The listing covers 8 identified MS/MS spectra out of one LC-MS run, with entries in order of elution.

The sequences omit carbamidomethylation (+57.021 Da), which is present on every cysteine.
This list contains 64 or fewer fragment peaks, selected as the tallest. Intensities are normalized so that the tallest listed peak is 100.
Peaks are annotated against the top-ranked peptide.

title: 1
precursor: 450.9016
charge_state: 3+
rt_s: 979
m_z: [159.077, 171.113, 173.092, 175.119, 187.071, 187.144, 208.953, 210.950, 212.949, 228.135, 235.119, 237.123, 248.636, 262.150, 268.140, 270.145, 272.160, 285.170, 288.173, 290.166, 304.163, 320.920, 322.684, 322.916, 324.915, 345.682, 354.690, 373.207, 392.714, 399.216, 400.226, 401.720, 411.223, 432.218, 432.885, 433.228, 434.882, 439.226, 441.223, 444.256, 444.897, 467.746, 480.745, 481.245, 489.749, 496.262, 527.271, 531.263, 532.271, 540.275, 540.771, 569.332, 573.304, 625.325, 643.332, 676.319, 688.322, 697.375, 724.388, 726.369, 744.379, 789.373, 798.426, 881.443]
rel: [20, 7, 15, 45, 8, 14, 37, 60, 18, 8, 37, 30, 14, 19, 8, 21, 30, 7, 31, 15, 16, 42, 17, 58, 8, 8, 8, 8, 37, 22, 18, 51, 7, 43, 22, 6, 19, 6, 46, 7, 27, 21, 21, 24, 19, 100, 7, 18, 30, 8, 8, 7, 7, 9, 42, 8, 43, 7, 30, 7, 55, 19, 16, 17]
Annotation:
ion	m/z
y1	175.119
int(PH)	235.119
y4^2	248.636
y2	262.150
b2	272.160
b5^2	304.163
b6-18^2	345.682
b6^2	354.690
b3	373.207
y3	399.216
y7-18^2	432.218
y7^2	441.223
p-18^3	444.897
b8-18^2	467.746
y8-18^2	480.745
y8-18^2 iso1	481.245
y8^2	489.749
y4	496.262
y9-18^2	531.263
y9^2	540.275
y9^2 iso1	540.771
y5-18	625.325
y5	643.332
y6-18	726.369
y6	744.379
y7	881.443
Candidate: (+42.01)-TKTPHTFPHSR (prob. 0.99)
Bonds covered: 9 of 10

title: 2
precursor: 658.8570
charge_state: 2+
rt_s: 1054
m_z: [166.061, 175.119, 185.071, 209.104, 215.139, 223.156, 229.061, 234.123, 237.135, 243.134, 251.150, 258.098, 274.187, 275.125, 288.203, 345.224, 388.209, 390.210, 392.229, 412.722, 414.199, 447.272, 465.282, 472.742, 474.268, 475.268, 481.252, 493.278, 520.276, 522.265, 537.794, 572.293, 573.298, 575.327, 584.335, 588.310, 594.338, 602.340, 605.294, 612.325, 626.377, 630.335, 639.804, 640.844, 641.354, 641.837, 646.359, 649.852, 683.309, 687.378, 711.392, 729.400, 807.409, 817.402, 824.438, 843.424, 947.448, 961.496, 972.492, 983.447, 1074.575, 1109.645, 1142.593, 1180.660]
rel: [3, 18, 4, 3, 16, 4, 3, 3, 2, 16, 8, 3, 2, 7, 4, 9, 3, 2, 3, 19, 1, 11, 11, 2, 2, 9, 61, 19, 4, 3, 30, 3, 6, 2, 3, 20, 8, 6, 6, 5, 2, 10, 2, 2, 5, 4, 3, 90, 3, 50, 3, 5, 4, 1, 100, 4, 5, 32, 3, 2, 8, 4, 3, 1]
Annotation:
ion	m/z
y1	175.119
a2	215.139
int(LH-28)	223.156
int(HV)	237.135
b2	243.134
int(LH)	251.150
y2	274.187
int(HH)	275.125
y3	345.224
int(LHH)	388.209
y7^2	412.722
int(VNQ(+0.98)A)	414.199
a4	465.282
y8-17^2	472.742
y4	474.268
b4-18	475.268
y8^2	481.252
b4	493.278
b9^2	522.265
y9^2	537.794
y5	588.310
y10^2	594.338
a5	602.340
b5-18	612.325
b5	630.335
p-18^2	649.852
y6	687.378
b6-18	711.392
b6	729.400
y7-17	807.409
y7	824.438
y8	961.496
b8	972.492
y9	1074.575
b10	1142.593
Candidate: EILHHVNQ(+0.98)AVR (prob. 0.95)
Bonds covered: 10 of 10

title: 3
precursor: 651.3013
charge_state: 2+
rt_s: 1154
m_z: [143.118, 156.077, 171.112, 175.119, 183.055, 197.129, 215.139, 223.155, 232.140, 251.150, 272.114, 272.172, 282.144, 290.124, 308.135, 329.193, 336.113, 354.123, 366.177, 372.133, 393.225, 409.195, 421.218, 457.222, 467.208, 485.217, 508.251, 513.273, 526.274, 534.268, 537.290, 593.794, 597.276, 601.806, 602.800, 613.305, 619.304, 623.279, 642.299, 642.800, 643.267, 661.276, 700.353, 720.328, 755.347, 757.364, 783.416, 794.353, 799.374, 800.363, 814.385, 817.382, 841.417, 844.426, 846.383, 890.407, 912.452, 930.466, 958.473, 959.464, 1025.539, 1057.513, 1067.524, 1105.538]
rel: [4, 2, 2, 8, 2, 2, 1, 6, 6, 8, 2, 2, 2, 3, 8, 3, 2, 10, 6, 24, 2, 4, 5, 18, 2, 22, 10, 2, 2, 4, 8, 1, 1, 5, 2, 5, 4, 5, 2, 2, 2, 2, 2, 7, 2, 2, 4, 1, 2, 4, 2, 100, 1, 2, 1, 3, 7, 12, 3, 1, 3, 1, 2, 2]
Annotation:
ion	m/z
y1	175.119
int(HL-28)	223.155
y2	232.140
int(HL)	251.150
b3-64	308.135
b3-18	354.123
b3	372.133
y7^2	409.195
b4-64	421.218
y8-17^2	457.222
b4-18	467.208
b4	485.217
y4	508.251
y9^2	534.268
p-64^2	619.304
y5	623.279
p-18^2	642.299
p-18^2 iso1	642.800
int(PPDFEG)	643.267
y6	720.328
b7	794.353
y7-18	799.374
y7-17	800.363
y7	817.382
y8-18	912.452
y8	930.466
y9	1067.524
Candidate: M(+15.99)SHLPPDFEGR (prob. 0.99)
Bonds covered: 8 of 10

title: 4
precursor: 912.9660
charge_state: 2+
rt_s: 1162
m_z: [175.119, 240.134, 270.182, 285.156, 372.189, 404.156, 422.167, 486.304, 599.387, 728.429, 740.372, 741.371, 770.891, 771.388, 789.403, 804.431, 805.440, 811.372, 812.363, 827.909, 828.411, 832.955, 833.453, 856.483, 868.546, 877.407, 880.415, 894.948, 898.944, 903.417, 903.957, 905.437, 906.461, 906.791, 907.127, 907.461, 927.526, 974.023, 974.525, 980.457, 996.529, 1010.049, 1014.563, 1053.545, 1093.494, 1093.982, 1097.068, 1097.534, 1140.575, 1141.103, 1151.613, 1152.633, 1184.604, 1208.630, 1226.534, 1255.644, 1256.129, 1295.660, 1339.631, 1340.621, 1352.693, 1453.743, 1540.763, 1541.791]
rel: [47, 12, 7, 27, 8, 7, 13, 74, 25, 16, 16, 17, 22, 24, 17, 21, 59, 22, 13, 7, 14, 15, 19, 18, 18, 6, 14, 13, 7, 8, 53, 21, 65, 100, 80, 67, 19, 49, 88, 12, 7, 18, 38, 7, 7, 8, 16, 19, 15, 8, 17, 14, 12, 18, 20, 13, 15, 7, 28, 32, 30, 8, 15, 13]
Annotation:
ion	m/z
y1	175.119
b2	285.156
b3	372.189
y4	486.304
y5	599.387
y6	728.429
y15^2	770.891
y15^2 iso1	771.388
b8	811.372
y16^2	827.909
y7	856.483
p-18^2	903.957
y8	927.526
y9	1014.563
y10	1151.613
y11	1208.630
b12	1226.534
y12	1295.660
b13	1339.631
y13	1352.693
y14	1453.743
y15	1540.763
Candidate: (+42.01)-KNSTGSGHSAQELPTIR (prob. 0.99)
Bonds covered: 14 of 16

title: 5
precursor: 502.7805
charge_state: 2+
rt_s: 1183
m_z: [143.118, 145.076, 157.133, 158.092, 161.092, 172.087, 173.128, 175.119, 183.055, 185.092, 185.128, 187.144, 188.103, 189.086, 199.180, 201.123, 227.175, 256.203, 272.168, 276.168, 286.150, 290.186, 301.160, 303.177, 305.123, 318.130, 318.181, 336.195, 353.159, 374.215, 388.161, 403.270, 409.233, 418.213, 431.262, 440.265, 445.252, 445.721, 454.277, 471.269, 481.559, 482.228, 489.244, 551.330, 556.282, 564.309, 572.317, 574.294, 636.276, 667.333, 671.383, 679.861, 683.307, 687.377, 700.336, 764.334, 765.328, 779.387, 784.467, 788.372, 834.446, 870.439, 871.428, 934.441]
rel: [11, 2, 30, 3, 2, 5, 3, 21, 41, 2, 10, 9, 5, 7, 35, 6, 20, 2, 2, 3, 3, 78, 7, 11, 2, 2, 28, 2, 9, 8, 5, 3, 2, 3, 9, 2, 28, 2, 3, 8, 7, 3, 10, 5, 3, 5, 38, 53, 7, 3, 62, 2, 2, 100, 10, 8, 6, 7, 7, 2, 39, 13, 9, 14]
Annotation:
ion	m/z
a1	143.118
y1-17	158.092
y1	175.119
y2-17	286.150
a2	290.186
y2	303.177
b2	318.181
y3	374.215
a3	403.270
b3	431.262
y4	445.252
y5-18	556.282
y5	574.294
y6	687.377
y7	834.446
Candidate: (+42.01)-KFIEAAQR (prob. 0.98)
Bonds covered: 7 of 7

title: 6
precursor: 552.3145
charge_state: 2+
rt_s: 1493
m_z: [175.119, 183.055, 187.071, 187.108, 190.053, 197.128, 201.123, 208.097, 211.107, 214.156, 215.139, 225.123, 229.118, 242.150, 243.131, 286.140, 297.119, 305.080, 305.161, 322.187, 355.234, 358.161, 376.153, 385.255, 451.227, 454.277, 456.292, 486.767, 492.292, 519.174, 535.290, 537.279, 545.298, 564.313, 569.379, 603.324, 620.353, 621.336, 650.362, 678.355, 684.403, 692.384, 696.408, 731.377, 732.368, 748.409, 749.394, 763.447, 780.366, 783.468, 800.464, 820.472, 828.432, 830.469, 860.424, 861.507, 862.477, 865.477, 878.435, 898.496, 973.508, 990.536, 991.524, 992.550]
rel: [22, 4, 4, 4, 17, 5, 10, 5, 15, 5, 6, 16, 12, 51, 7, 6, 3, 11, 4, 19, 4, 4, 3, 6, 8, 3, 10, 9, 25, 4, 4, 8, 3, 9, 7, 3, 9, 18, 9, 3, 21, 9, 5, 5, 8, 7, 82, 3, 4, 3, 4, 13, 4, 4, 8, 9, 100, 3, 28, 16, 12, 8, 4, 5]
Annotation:
ion	m/z
y1	175.119
int(Q(+0.98)G)	187.071
a2	214.156
b2-17	225.123
b2	242.150
y2-17	305.161
y2	322.187
b3	355.234
y4	492.292
y5	621.336
y6-17	732.368
y6	749.394
y7	862.477
y8-17	973.508
y8	990.536
Candidate: LQLQQ(+0.98)GLFR (prob. 0.85) or LQLQ(+0.98)QGLFR (prob. 0.10)
The fragments leave the site open.
Bonds covered: 7 of 8

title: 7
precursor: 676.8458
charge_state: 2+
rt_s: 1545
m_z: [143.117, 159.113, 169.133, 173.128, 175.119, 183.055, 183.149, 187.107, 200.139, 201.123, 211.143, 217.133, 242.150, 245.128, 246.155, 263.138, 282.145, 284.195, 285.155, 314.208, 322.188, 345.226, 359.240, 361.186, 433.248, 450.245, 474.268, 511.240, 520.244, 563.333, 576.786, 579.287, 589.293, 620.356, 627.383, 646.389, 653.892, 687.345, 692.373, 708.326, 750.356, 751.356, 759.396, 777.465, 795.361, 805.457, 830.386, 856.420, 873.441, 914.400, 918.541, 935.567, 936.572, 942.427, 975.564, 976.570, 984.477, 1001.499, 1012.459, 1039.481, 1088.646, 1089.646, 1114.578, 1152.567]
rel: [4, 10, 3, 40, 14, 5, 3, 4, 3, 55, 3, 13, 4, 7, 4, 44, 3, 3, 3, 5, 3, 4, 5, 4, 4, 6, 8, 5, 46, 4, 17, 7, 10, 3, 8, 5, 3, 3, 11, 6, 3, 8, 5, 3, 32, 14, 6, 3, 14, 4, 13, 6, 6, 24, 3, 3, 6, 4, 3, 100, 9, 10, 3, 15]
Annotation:
ion	m/z
a2	173.128
y1	175.119
int(LP-28)	183.149
b2	201.123
int(LP)	211.143
int(PF-28)	217.133
int(PF)	245.128
b3	314.208
y3	450.245
y8-18^2	511.240
y8^2	520.244
y9^2	576.786
y4	579.287
y5	708.326
y6	795.361
y7	942.427
y8	1039.481
y9	1152.567
Candidate: TVLPFSQ(+0.98)EFQR (prob. 0.99)
Bonds covered: 8 of 10

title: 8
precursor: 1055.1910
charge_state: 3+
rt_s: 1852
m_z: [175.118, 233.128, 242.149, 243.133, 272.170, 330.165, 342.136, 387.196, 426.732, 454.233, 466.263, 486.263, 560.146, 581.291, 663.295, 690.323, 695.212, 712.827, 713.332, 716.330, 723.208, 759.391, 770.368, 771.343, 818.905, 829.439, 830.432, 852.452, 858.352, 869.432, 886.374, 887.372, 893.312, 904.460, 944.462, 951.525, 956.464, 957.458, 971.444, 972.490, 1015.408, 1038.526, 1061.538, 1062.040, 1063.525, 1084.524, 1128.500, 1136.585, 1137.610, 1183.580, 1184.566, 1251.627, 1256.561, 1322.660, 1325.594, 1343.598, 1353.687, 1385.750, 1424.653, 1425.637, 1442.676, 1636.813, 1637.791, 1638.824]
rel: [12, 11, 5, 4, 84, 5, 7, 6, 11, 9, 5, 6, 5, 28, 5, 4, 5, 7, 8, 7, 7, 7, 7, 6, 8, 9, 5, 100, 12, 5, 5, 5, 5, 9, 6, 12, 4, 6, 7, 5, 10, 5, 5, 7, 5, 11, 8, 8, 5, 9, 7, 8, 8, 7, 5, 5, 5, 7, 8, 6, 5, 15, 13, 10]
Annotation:
ion	m/z
y1	175.118
b2	242.149
int(EL)	243.133
y2	272.170
y3	387.196
y8^2	426.732
int(PPSAI)	466.263
int(PPSAID)	581.291
y8	852.452
b7	886.374
b7 iso1	887.372
y9	951.525
b8	1015.408
b9	1128.500
y11	1136.585
y12	1251.627
b10	1256.561
y13	1322.660
b11-18	1325.594
b11	1343.598
b12-18	1424.653
b12-17	1425.637
b12	1442.676
Candidate: LQEQEEEELQSVLEGVADGQVPPSAIDPR picked at isotope +1 (prob. 0.90)
Bonds covered: 15 of 28

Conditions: The sample was prepared from Homo sapiens. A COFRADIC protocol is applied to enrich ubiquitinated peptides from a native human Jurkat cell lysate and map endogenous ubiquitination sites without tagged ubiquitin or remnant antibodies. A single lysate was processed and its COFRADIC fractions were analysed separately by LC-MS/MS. Protein amino groups acetylated, ubiquitin removed by USP2 catalytic core, freed lysine amines chemically tagged; ubiquitinated peptides isolated by COFRADIC fractionation; LC-MS/MS on Q Exactive. Recorded for this sample: run type: fraction series; strain: Jurkat; material: cell lysate; extract: ubiquitinated peptides (COFRADIC enrichment); method: Q Exactive. Protease used: trypsin. Fragmentation was carried out by HCD.